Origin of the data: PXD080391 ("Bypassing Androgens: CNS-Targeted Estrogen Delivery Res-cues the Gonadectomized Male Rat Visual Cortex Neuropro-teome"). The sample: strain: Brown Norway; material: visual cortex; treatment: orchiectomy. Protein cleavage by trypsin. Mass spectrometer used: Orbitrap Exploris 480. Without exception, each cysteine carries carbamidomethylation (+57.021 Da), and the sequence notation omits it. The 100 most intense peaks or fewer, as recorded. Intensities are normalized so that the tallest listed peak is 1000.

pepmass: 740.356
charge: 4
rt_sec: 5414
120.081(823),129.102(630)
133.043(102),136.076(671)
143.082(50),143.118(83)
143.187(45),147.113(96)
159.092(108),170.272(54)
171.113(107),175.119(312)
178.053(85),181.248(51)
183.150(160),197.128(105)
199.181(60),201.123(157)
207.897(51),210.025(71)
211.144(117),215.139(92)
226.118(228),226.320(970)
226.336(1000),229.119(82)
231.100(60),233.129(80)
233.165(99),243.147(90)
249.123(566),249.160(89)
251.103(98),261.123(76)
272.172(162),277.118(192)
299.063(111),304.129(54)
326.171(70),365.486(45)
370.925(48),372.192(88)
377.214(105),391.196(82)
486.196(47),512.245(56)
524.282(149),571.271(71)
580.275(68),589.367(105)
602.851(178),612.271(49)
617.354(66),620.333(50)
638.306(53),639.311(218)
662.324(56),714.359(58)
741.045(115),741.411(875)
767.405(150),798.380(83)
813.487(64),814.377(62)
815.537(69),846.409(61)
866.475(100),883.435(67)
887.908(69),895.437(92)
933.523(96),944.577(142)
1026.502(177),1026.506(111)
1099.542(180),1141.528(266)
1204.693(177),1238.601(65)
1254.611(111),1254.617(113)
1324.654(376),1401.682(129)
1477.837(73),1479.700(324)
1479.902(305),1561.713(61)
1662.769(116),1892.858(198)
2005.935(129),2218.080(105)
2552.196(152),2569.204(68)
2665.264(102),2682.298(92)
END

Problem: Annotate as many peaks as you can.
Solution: 120.081 imm. F | 136.076 imm. Y | 249.123 a2 | 1479.700 precursor^2 | 175.119 y1 | 1141.528 y9 | 639.311 y5 | 1892.858 y15 | 277.118 b2 | 1026.502 y8 | 2552.196 y21-NH3 | 767.405 y6 | 524.282 y4 | 2005.935 y16 | 1401.682 y11 | 1662.769 y13 | 1254.617 y10 | 377.214 y3 | 133.043 imm. C(cam) | 866.475 y7 | 2682.298 y22 | 372.192 b3-H2O | 391.196 int KDF | 571.271 y9^2 | 2569.204 y21 | 1561.713 y12

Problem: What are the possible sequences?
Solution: EFLGTYNKLTETCFLDCVKDFTTR
Confidence: 0.99
Could also be: -